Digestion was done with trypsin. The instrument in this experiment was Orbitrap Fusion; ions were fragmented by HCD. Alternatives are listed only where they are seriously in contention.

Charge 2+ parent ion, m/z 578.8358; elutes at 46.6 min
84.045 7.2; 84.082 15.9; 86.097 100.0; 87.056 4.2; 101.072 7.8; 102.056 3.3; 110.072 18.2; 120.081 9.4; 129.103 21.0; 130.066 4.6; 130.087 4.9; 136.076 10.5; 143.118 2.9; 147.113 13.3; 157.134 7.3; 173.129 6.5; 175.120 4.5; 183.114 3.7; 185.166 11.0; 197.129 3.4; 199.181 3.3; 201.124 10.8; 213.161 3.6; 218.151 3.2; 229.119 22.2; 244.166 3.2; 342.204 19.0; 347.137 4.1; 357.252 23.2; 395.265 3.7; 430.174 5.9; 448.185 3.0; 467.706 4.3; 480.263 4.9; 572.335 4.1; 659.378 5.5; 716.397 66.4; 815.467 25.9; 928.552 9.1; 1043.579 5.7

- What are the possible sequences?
  LDLVGSSQPIK
Match confidence: 99%

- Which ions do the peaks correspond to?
  84.045 Imm-Q-NH3
84.082 Imm-K-NH3
86.097 Imm-L/I
101.072 Imm-Q
129.103 y1-H2O
130.087 y1-NH3
147.113 y1
185.166 internal-LV-CO
201.124 a2
213.161 internal-LV
229.119 b2
342.204 b3
357.252 y3
659.378 y6
716.397 y7
815.467 y8
928.552 y9
1043.579 y10

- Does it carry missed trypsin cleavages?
  None.